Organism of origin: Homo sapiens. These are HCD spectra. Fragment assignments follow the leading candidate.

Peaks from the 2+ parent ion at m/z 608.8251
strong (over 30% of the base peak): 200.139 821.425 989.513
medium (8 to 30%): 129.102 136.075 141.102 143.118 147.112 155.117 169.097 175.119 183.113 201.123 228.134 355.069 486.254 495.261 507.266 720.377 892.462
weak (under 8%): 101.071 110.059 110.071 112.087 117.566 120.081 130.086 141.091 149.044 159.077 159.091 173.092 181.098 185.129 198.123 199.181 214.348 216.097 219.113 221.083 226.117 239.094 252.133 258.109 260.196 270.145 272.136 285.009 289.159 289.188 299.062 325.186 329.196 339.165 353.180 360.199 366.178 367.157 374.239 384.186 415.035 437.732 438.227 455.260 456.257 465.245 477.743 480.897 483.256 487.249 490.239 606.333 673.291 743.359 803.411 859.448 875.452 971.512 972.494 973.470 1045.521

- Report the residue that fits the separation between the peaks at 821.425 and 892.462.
  The separation is 71.037, consistent with alanine (A) at residue mass 71.037.

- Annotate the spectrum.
  175.119 y1; 289.159 y2; 360.199 y3; 507.266 y4; 606.333 y5; 720.377 y6; 821.425 y7; 892.462 y8; 989.513 y9; 495.261 y9 2+; 228.134 b2; 325.186 b3; 272.136 y2-NH3; 490.239 y4-NH3; 803.411 y7-H2O; 437.732 y8-H2O 2+; 971.512 y9-H2O; 972.494 y9-NH3; 486.254 y9-H2O 2+; 200.139 a2; 141.102 int(PA-CO); 169.097 int(PA); 173.092 int(AT); 216.097 int(TN); 219.113 int(FA); 252.133 int(PAT-H2O); 270.145 int(PAT); 384.186 int(PATN); 483.256 int(PATNV); 112.087 immonium R-NH3; 120.081 immonium F

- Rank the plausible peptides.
  NIPATNVFANR - very high

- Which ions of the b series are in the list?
  b2 and b3.

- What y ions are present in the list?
  y1, y2, y3, y4, y5, y6, y7, y8 and y9.

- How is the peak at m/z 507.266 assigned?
  For m/z 507.266, the assignment is y4: the last 4 residues (FANR), charge 1+.

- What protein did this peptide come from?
  Phosphoserine phosphatase (PSPH, P78330), residues 124 to 134.